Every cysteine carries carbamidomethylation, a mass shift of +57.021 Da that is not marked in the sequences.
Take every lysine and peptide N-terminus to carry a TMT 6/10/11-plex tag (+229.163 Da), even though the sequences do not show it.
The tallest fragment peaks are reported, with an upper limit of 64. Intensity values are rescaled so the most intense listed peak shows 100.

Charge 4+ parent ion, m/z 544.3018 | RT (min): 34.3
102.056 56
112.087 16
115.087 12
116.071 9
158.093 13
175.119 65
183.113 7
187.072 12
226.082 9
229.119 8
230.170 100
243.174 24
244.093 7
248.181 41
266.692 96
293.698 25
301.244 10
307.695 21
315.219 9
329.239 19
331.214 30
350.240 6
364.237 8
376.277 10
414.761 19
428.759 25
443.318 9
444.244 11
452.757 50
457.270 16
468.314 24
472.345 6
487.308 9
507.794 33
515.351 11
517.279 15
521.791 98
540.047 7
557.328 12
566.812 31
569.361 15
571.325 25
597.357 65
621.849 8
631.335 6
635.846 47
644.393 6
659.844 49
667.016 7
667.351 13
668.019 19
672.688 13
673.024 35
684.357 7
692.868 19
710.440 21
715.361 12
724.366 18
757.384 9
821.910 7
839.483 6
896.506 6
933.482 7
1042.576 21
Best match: VRELEGEVENEQ(+0.98)KR
Match confidence: near certain
Modified residues: deamidation on Q12
Theoretical neutral mass: 2173.1745 Da
Share of listed intensity explained: 78%
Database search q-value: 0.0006
Neutral mass: 2173.178 Da
Marked peaks:
mz,ion
102.056,imm E
112.087,imm R-NH3
158.093,y1-NH3
175.119,y1
187.072,int. EG
226.082,int. EN-H2O
229.119,int. EV
230.170,whole tag
243.174,b2 2+
244.093,int. EN
266.692,y2 2+
301.244,a1
307.695,b3 2+
329.239,b1
331.214,y3 2+
364.237,b4 2+
428.759,b5 2+
444.244,y5-NH3 2+
452.757,y5 2+
457.270,b6 2+
468.314,b2-NH3
487.308,int. Q(+0.98)K
515.351,y2-NH3
517.279,y6 2+
521.791,b7 2+
540.047,precursor-NH3 4+
566.812,y7 2+
571.325,b8 2+
597.357,b3-NH3
631.335,y8 2+
635.846,b9 2+
644.393,y3-NH3
659.844,y9 2+
684.357,b10-NH3 2+
692.868,b10 2+
710.440,b4-NH3
715.361,y10-H2O 2+
724.366,y10 2+
757.384,b11 2+
821.910,b12 2+
839.483,b5-NH3
896.506,b6-NH3
1042.576,b7

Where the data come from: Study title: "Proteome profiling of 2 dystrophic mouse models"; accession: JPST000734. Taxon: Mus musculus. Recorded for this sample: strain: C57BL/6 background; material: tibialis anterior muscle; health: mixed: healthy and Duchenne muscular dystrophy models; time: 16 weeks of age; multiplexed genotypes: wild type, mdx, mdx52 (3 mice each); fraction: IEF fraction 52. Proteins were cut into peptides with trypsin. Fragmentation was carried out by HCD, with Q Exactive as the instrument.